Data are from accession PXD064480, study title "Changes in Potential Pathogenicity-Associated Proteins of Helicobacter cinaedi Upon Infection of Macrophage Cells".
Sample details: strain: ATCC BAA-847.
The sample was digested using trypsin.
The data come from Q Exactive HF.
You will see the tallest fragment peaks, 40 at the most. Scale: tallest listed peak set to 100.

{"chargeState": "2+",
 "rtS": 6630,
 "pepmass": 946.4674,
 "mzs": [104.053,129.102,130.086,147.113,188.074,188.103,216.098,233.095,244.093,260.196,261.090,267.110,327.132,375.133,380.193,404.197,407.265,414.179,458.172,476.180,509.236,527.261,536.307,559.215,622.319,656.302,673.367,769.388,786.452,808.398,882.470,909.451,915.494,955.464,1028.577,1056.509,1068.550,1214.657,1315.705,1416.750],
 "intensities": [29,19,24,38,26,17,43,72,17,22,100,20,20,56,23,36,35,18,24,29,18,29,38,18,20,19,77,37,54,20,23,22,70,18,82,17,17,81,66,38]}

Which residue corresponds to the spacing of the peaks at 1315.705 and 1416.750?
Observed difference: 101.045. Matching residue: threonine (T). Residue mass: 101.048.

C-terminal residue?
Lysine (K).

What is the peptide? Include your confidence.
MENTTTWLELHEFIK (near certain, 99%)

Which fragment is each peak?
imm M at 104.053, y1-H2O at 129.102, y1-NH3 at 130.086, y1 at 147.113, int NT-CO at 188.103, int NT at 216.098, a2 at 233.095, int EN at 244.093, y2 at 260.196, b2 at 261.090, int HE at 267.110, b3 at 375.133, int ELH at 380.193, y3 at 407.265, int HEF at 414.179, b4-H2O at 458.172, b4 at 476.180, int ELHE at 509.236, int LHEF at 527.261, y4 at 536.307, b5-H2O at 559.215, y5 at 673.367, y6 at 786.452, y7 at 915.494, y8 at 1028.577, y9 at 1214.657, y10 at 1315.705, y11 at 1416.750

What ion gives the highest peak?
That peak, m/z 261.090, is b2: the first 2 residues (ME), charge 1+.

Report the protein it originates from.
DUF3972 domain-containing protein (HCBAA847_0420, A0AAI8MHN8), residues 1 to 15.